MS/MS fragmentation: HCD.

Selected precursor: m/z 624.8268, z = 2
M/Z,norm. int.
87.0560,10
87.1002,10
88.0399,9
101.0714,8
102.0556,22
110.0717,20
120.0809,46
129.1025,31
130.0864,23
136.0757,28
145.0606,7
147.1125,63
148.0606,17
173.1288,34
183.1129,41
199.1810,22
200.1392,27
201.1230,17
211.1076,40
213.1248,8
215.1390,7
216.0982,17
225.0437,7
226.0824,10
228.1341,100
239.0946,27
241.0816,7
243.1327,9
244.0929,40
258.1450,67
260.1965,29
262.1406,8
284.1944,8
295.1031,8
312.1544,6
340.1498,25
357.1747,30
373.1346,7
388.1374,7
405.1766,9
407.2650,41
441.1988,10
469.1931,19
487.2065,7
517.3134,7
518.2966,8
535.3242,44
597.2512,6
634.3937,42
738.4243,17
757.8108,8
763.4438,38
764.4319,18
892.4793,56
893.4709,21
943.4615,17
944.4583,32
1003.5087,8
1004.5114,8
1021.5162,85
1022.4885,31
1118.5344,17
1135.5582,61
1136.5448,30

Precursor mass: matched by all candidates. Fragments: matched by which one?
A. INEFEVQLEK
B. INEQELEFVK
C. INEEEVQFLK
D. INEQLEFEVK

Answer: C (INEEEVQFLK). The b and y ions that match come to 6 for A, 7 for B, 11 for C and 7 for D.

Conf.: 0.99
Ions assigned:
mz,ion
87.06,imm N
101.07,imm Q
102.06,imm E
120.08,imm F
129.10,y1-H2O
130.09,y1-NH3
147.11,y1
200.14,a2
211.11,b2-NH3
216.10,int NE-CO
226.08,int NE-H2O
228.13,b2
244.09,int NE
260.20,y2
340.15,b3-NH3
357.17,b3
373.13,int NEE
388.14,int EEE
407.27,y3
469.19,b4-NH3
487.21,int EEEV
517.31,y4-H2O
518.30,y4-NH3
535.32,y4
597.25,b5-H2O
634.39,y5
763.44,y6
892.48,y7
1003.51,y8-H2O
1004.51,y8-NH3
1021.52,y8
1118.53,y9-NH3
1135.56,y9